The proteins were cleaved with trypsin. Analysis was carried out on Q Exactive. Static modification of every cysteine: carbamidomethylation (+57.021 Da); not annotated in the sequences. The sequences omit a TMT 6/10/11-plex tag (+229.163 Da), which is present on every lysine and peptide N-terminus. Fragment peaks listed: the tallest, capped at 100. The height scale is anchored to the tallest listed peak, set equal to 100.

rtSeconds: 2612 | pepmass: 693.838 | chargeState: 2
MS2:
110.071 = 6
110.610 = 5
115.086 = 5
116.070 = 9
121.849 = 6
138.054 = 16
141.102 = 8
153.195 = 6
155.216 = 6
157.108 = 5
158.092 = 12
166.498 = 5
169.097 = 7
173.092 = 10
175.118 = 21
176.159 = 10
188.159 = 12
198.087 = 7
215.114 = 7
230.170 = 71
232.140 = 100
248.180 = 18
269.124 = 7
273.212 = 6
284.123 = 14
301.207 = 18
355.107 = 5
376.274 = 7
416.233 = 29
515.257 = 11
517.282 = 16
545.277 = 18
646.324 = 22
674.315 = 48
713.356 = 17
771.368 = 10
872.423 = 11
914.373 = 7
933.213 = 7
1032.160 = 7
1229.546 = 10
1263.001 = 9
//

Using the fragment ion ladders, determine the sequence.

The 2+ precursor ion, m/z 693.838, has neutral mass 1385.661 Da.

From the C-terminus, the y series, with water plus one proton (19.018) as its origin:
y1 175.118: +156.100 = R
y2 232.140: +57.022 = G
y 515.257: +283.117 = maybe P + W; order not shown
y 713.356: +198.099 = maybe P + T; order not shown
Delta (MH+ - last y): 673.31 = residues not identified by this step

b-ion ladder, read starting at the N-terminus, from a single proton (1.007):
b1 301.207: +300.200 = A with the terminal +229.16
b2 416.233: +115.026 = D
b3 545.277: +129.044 = E
b4 674.315: +129.038 = E
b5 771.368: +97.053 = P
b6 872.423: +101.055 = T

Combined: ADEEPT{283.117}GR. These steps give only the mass of each gap.

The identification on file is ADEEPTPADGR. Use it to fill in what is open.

283.117 Da is PAD, whose residues add up to 283.117.
Calculated mass 1385.663 Da; observed 1385.661 Da.

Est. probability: 0.99
Fragment ions: 175.118 is y1, 232.140 is y2, 515.257 is y5, 713.356 is y7, 301.207 is b1, 416.233 is b2, 545.277 is b3, 674.315 is b4, 771.368 is b5, 872.423 is b6, 157.108 is y1-H2O, 158.092 is y1-NH3, 215.114 is y2-NH3, 273.212 is a1, 517.282 is a3, 646.324 is a4, 141.102 is internal-PA-CO, 169.097 is internal-PA, 284.123 is internal-PAD, 230.170 is intact tag